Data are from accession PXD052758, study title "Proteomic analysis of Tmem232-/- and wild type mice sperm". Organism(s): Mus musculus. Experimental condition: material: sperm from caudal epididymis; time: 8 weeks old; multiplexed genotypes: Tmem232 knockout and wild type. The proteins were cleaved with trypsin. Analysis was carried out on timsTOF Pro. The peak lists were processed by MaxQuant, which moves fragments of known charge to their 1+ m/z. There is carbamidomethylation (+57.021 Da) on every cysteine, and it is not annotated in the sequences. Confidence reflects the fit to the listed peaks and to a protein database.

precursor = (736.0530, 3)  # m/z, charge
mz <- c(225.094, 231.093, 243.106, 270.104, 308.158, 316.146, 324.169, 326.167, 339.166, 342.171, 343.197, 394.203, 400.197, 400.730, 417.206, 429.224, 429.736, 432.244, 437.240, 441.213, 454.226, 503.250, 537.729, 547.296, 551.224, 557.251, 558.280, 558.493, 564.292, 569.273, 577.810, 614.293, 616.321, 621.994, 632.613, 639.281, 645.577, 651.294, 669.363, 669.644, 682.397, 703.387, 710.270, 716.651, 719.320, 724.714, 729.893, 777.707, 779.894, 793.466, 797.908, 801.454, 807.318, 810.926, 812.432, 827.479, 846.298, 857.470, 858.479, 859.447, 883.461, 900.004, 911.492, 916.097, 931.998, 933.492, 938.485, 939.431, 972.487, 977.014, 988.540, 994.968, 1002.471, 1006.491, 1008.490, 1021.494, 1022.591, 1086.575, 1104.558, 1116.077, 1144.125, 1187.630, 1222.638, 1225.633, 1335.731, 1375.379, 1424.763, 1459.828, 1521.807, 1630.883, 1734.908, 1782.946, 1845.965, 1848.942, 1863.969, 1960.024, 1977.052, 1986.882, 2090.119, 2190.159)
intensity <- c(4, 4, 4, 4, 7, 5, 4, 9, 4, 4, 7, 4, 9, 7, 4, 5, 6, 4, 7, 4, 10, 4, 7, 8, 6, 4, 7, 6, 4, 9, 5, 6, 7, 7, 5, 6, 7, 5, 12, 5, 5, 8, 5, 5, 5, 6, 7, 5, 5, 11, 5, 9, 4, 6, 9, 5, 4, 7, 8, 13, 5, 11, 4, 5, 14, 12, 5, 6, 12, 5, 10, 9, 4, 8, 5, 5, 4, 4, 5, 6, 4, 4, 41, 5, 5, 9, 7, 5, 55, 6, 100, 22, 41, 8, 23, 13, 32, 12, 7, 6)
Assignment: ETLQNVWIHLDGPGVM(ox)RPK
How sure: 0.99
Chemical formula: C98H156N28O28S; Mass error: +0.3 ppm; Bonds covered: 12 of 18; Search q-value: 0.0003; Species: Mus musculus; Precursor neutral mass: 2205.137 Da
What each peak is:
- b2, 231.093
- b3-H2O, 326.167
- internal TLQ, 343.197
- internal NVW, 400.197
- y7^2, 400.730
- b4-H2O, 454.226
- y4, 547.296
- y6, 703.387
- y8-CH4SO, 793.466
- y14^2, 810.926
- y8, 857.470
- y15-NH3^2, 859.447
- y16^2, 931.998
- y9, 972.487
- y17^2, 988.540
- b9-NH3, 1104.558
- y11, 1222.638
- y12, 1335.731
- y13, 1521.807
- y15, 1734.908
- y16-NH3, 1845.965